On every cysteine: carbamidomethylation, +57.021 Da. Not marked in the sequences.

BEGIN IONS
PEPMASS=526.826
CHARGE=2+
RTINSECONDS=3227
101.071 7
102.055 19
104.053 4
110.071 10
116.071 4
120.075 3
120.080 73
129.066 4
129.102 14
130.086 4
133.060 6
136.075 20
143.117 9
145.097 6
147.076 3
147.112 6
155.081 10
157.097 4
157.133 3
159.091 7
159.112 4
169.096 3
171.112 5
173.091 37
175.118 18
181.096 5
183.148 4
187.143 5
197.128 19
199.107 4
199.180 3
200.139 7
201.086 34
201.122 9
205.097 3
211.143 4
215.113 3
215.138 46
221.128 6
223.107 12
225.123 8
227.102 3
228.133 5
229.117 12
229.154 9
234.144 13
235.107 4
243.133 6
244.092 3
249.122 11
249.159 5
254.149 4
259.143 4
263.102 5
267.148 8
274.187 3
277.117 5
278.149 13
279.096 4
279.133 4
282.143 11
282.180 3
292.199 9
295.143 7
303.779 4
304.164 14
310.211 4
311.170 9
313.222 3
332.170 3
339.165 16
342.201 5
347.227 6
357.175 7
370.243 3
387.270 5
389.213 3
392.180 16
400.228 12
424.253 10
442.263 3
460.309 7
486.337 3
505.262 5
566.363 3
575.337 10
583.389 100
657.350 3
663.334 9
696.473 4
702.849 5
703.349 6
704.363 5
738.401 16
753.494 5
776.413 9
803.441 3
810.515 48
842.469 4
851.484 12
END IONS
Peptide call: ELGGIPVLVR
Posterior probability: 0.99
Formula: C48H85N13O13; Calculated monoisotopic mass: 1051.6390 Da; Explained intensity: 33%; Protein match: Uncharacterized protein LOC116290008 (LOC116290008, A0A6P8H8T6); Order not fixed by the main ion series: E1-L2
Peak identities: 102.055 [a1]; 175.118 [y1]; 215.138 [a2]; 225.123 [b2-18]; 228.133 [int LGG]; 243.133 [b2]; 274.187 [y2]; 282.143 [b3-18]; 292.199 [y5(2+)]; 310.211 [int IPV]; 339.165 [b4-18]; 357.175 [b4]; 370.243 [y3-17]; 387.270 [y3]; 486.337 [y4]; 566.363 [y5-17]; 583.389 [y5]; 696.473 [y6]; 753.494 [y7]; 810.515 [y8]

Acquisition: Sampled organism(s): Actinia fragacea. Sample conditions: extract: SDT buffer protein extract, trypsin digest. Peptides were produced with trypsin as the protease. The spectra come from Q Exactive HF, and fragmentation was by HCD.